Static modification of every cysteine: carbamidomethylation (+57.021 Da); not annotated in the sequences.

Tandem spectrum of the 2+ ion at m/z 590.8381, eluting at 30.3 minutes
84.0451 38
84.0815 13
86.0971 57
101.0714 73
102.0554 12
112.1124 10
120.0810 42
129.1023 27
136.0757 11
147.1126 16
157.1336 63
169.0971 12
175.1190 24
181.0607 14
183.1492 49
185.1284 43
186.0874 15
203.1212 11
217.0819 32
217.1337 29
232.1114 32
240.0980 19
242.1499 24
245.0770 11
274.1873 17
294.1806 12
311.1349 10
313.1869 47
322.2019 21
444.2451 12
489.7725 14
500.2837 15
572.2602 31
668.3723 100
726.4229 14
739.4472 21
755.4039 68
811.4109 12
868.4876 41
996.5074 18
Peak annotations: 668.3723 = y6; 101.0714 = imm(Q); 755.4039 = y7; 157.1336 = a2; 86.0971 = imm(L/I); 313.1869 = b3; 185.1284 = b2; 868.4876 = y8; 84.0451 = imm(E-H2O); 175.1190 = y1; 242.1499 = internal-LQ; 274.1873 = y2; 500.2837 = y4; 489.7725 = y9-H2O 2+; 102.0554 = imm(E); 169.0971 = internal-PA
Best match: ALQLSPAPEVR
Probability correct: 0.99
Close rivals: none found
Mods: none
Chemical formula: C52H89N15O16
Error: +0.4 ppm
Bond coverage: 7 of 10
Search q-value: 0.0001
From protein: TPR domain protein (MXAN_6052, Q1CZI6)
Taxon: Myxococcus xanthus
Observed mass: 1179.662 Da
Order not shown by the fragments: A1-L2, P6-A7, P8-E9

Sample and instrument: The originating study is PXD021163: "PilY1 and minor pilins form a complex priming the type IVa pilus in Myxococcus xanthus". Taxon: Myxococcus xanthus DK 1622. Protease used: trypsin. Source instrument: Q Exactive.